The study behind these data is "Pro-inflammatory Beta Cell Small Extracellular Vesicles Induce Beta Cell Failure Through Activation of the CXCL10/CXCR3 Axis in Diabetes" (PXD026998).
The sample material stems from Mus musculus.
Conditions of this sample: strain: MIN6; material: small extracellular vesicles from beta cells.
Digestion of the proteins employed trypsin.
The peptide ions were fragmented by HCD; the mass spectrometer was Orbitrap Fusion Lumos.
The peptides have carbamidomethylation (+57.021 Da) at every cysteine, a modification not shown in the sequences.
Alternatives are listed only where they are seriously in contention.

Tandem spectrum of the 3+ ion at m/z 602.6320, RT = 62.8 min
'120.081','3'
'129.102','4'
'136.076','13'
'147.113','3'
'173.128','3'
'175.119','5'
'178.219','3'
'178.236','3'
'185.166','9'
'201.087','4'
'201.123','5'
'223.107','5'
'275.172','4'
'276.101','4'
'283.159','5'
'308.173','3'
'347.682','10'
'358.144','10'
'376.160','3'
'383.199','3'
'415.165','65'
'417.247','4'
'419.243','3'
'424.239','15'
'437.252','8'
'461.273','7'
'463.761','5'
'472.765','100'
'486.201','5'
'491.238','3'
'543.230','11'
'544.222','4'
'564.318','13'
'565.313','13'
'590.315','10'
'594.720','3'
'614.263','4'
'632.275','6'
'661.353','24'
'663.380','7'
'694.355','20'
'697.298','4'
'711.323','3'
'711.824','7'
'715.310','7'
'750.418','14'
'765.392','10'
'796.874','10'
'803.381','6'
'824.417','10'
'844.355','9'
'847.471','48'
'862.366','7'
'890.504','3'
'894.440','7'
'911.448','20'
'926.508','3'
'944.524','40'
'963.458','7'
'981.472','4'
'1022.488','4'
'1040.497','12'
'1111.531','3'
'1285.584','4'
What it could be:
* EVM[+15.9949]QGATEPPSVFLER: 99%
Modified residues: oxidation on M3
Monoisotopic mass: 1804.8666 Da
Error: +4.2 ppm
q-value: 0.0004
Measured neutral mass: 1804.874 Da
Peak identities: 120.081 is immonium F | 175.119 is y1 | 201.123 is a2 | 276.101 is int M[+15.9949]Q | 358.144 is b3-18 | 417.247 is y3 | 424.239 is y7^2 | 463.761 is y8-18^2 | 472.765 is y8^2 | 486.201 is b4-18 | 543.230 is b5-18 | 564.318 is y4 | 614.263 is b6-18 | 632.275 is b6 | 663.380 is y5 | 715.310 is b7-18 | 750.418 is y6 | 844.355 is b8-18 | 847.471 is y7 | 862.366 is b8 | 926.508 is y8-18 | 944.524 is y8